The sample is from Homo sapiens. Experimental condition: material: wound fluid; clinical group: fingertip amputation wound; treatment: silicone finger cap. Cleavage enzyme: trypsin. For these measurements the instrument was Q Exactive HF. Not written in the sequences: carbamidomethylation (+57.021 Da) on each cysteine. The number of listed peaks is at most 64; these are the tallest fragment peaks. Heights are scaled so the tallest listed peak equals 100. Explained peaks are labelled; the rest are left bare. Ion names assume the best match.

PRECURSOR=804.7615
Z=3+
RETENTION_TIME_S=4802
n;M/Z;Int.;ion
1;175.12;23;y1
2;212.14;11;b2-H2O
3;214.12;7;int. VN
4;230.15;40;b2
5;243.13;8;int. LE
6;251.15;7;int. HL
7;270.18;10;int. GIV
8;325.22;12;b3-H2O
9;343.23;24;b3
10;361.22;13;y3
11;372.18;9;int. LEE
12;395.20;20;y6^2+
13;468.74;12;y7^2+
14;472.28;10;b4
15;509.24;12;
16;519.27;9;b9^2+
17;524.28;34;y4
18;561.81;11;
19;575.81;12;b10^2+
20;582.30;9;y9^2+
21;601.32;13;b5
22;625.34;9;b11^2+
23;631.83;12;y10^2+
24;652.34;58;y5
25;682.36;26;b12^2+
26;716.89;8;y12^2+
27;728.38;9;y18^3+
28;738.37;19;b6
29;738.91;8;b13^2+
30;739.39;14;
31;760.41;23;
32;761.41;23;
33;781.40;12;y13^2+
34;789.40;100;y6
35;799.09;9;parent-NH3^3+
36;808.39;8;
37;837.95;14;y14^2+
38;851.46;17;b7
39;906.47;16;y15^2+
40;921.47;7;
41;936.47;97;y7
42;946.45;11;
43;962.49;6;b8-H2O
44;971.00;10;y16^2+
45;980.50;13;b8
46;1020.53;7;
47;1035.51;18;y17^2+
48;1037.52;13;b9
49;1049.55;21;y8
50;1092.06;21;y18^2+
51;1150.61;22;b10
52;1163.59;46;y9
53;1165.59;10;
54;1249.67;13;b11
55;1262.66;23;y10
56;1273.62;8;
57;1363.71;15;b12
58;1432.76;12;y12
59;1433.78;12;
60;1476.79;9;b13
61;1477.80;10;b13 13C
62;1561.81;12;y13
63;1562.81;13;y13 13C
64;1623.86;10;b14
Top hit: TKLEEHLEGIVNIFHQYSVR
Probability correct: 99%
Modified residues: none
Monoisotopic mass: 2411.2597 Da
Error: +1.2 ppm
Neutral mass: 2411.263 Da
Order not shown by the fragments: T1-K2, S18-V19